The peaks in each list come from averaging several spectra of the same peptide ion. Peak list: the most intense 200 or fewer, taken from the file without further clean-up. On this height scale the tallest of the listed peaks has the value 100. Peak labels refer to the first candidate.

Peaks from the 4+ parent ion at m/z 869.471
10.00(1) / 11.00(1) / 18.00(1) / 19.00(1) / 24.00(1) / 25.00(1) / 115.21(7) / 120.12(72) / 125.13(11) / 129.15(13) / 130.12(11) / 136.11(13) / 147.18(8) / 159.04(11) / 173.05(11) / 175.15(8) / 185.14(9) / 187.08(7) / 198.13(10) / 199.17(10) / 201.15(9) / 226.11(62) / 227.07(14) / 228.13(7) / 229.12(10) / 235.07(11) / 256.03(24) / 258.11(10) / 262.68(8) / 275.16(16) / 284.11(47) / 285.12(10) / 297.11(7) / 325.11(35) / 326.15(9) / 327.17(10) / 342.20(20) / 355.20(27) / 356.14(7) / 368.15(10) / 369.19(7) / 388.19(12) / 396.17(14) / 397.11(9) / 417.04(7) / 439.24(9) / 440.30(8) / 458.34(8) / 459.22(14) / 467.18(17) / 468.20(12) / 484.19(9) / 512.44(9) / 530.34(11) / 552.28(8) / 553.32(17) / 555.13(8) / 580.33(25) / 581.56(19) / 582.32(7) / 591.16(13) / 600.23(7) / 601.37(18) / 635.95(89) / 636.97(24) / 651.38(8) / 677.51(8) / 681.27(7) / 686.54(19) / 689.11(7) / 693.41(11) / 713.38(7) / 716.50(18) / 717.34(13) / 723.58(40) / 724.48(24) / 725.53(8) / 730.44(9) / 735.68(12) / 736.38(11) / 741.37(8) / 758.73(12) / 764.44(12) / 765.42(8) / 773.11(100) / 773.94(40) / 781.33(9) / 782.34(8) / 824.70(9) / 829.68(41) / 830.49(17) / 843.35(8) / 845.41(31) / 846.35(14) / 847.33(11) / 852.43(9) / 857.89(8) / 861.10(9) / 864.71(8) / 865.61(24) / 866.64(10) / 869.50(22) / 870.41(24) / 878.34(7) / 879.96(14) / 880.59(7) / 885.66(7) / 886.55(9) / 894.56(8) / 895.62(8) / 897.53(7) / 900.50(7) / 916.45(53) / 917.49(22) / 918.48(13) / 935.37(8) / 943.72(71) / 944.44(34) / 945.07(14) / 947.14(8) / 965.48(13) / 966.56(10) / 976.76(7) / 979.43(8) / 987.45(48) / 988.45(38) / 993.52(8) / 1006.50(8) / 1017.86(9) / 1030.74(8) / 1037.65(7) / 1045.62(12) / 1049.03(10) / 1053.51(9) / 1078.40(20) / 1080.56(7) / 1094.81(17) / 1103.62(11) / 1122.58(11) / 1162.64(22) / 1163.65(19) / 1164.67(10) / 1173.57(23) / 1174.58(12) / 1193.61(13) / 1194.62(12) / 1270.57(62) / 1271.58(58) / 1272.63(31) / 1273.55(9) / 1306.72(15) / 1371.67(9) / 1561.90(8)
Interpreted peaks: 120.12 Imm-F, 147.18 y1, 159.04 Imm-W, 198.13 a2, 226.11 b2, 258.11 y3-NH3, 275.16 y3, 297.11 a3, 325.11 b3, 368.15 a4, 388.19 y4, 396.17 b4, 439.24 a5, 459.22 y5, 467.18 b5, 530.34 y6, 552.28 a6, 580.33 b6, 601.37 y7, 635.95 y13²⁺, 686.54 y14²⁺, 693.41 b7, 716.50 y8, 723.58 b14²⁺, 764.44 b8, 773.11 b15²⁺, 829.68 b16²⁺, 845.41 y9, 846.35 y9 iso1, 900.50 y18-H2O²⁺, 916.45 y10, 917.49 y10 iso1, 943.72 b18²⁺, 987.45 y11, 988.45 y11 iso1, 1006.50 b10 or y20-H2O²⁺, 1162.64 b11, 1163.65 b11 iso1, 1173.57 y12, 1174.58 y12 iso1, 1270.57 y13, 1271.58 y13 iso1, 1306.72 b25-H2O²⁺, 1371.67 y14
ID: PQVAALLAELRPDAVLLDFATPWAAEDAAALGAK
P(correct): 0.99
Theoretical neutral mass: 3473.8559 Da; Matched intensity: 49%; Bond coverage: 25 of 33

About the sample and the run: The sample was obtained from Zea mays. Fragmentation | HCD. Fragment tolerance: 0.5 m/z.